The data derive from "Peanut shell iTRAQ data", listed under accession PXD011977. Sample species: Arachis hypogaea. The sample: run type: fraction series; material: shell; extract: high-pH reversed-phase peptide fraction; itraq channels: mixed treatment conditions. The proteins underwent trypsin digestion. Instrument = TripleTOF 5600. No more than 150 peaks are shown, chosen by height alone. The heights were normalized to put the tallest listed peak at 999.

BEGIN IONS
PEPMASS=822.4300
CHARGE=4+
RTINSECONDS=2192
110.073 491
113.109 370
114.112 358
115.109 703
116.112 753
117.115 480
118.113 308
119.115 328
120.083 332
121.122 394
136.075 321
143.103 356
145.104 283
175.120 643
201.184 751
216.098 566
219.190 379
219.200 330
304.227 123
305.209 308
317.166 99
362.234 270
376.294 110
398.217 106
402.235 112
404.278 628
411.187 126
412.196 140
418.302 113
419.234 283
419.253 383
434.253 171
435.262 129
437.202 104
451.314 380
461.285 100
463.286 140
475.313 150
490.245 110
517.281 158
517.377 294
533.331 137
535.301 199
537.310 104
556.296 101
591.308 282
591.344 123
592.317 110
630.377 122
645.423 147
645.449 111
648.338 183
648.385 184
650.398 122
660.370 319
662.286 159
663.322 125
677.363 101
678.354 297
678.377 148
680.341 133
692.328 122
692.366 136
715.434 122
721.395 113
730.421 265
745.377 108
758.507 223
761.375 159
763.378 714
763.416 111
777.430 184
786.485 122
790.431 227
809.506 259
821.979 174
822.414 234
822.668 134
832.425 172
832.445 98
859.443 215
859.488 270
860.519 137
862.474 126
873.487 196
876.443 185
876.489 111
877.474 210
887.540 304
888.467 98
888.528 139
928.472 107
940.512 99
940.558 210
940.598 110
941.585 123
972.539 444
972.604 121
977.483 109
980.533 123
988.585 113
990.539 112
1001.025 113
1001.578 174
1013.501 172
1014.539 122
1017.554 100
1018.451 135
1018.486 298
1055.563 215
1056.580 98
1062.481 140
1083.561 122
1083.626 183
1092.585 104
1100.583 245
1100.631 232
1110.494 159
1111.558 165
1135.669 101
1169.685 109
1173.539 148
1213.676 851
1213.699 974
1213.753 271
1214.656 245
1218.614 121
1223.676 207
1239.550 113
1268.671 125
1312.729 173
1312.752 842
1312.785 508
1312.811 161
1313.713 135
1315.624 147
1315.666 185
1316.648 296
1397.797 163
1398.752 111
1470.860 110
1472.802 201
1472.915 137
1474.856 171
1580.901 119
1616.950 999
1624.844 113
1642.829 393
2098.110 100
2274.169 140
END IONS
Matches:
  (itraq8)-GTQSPIIK(itraq8)DEYC(cam)LC(cam)HLATGDMLR: 99%
Theoretical neutral mass: 3285.6769 Da
Intensity explained: 24%
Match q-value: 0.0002
Ion assignments: [(175.120, "y1+"), (692.328, "y6+"), (763.378, "y7+"), (876.443, "y8+"), (1013.501, "y9+"), (1173.539, "y10+"), (362.234, "b1+"), (463.286, "b2+"), (591.344, "b3+"), (678.377, "b4+"), (1001.578, "b7+"), (1001.025, "b12++"), (2274.169, "b14+"), (745.377, "y7-H2O+"), (859.443, "y8-NH3+"), (660.370, "b4-H2O+"), (110.073, "immonium H"), (136.075, "immonium Y"), (113.109, "tag reporter"), (114.112, "tag reporter"), (115.109, "tag reporter"), (116.112, "tag reporter"), (117.115, "tag reporter"), (118.113, "tag reporter"), (119.115, "tag reporter"), (121.122, "tag reporter")]
Probably mixed in: (itraq8)-ETIESMDEQNLSATYK(itraq8) (3+), giving b2+ 535.301, b3+ 648.385, y3+ 715.434, b4+ 777.430, y7+ 1100.631